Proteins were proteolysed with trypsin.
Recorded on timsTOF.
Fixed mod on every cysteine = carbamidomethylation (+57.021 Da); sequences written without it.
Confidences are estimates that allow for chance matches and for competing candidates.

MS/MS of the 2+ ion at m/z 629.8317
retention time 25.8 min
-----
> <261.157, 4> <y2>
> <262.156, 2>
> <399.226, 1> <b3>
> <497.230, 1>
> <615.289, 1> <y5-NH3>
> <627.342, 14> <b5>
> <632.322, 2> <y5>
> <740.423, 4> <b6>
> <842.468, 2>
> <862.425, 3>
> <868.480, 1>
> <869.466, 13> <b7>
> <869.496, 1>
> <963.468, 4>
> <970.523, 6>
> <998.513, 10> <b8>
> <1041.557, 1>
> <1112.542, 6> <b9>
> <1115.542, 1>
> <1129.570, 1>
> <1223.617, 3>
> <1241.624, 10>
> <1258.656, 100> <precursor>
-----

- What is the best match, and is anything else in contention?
  LRELDLEENK
Confidence: 0.99

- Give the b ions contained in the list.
  b3, b5, b6, b7, b8 and b9.

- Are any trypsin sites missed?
  Yes; the enzyme missed 1, after R2.